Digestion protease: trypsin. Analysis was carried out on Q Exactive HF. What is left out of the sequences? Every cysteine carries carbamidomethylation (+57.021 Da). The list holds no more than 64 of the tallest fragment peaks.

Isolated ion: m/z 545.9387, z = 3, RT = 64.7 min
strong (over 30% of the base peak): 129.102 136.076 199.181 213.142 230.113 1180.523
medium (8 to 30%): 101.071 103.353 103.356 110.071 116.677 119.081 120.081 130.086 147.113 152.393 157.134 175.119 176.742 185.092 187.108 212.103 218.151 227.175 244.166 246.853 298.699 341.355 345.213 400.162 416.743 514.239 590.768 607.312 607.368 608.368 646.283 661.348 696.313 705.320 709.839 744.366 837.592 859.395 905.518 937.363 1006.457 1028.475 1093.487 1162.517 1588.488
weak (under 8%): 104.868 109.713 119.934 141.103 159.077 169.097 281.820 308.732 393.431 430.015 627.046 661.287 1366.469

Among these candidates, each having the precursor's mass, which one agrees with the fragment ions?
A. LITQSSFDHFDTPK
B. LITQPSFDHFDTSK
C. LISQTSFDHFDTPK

The peptide is LITQSSFDHFDTPK (A).

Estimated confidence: very high
Fragment annotation: immonium Q 101.071 | immonium H 110.071 | immonium F 120.081 | y1-H2O 129.102 | y1-NH3 130.086 | y1 147.113 | a2 199.181 | internal TQ-H2O 212.103 | b2 227.175 | internal TQ 230.113 | y2 244.166 | y3 345.213 | internal FDH 400.162 | y10^2 590.768 | y5 607.312 | y11-NH3^2 646.283 | y12-H2O^2 696.313 | y12^2 705.320 | y6 744.366 | y7 859.395 | y8 1006.457 | y9 1093.487 | y10-H2O 1162.517 | y10 1180.523